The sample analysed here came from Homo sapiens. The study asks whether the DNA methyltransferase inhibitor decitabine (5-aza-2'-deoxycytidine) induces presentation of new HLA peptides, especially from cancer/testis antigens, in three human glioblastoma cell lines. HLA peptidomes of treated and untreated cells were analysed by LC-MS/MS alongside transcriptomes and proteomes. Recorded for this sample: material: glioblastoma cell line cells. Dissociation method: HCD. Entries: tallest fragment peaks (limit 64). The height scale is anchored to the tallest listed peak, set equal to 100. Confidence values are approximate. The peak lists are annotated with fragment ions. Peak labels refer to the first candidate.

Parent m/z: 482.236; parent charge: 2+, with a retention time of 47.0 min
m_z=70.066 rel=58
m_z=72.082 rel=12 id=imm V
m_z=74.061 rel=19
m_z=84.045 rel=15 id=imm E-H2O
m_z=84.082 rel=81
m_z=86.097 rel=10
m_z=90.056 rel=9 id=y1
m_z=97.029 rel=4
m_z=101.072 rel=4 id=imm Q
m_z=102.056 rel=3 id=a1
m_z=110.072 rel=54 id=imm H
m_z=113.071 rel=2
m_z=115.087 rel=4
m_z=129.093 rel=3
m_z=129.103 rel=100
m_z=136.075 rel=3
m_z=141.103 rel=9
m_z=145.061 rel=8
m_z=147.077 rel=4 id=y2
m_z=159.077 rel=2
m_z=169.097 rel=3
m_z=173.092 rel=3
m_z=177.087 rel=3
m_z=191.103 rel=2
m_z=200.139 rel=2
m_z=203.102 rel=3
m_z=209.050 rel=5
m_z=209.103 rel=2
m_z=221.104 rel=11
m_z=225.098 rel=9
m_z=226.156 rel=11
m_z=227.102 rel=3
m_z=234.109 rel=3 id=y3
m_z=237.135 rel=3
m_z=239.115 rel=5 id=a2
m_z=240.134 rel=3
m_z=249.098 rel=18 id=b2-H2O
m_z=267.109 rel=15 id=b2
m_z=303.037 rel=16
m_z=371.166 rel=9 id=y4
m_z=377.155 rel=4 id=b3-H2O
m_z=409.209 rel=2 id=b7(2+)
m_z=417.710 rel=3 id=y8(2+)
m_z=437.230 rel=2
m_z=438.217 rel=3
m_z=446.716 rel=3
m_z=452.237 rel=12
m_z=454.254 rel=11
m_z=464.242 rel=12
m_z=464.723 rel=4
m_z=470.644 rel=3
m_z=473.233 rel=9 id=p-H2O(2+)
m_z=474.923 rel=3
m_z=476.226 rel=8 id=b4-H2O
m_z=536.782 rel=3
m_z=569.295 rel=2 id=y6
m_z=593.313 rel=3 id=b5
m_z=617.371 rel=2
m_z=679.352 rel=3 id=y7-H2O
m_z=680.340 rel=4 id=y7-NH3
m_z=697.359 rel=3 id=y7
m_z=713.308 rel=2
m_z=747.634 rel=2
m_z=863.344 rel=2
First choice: EHQVVHSGA
Reliability: 0.99
Molecular formula: C40H62N14O14
Share of listed intensity explained: 30%
Cleavages seen: 7 of 8
From protein: Zinc finger protein 408 (ZNF408, Q9H9D4)
Stretches of unproven order: none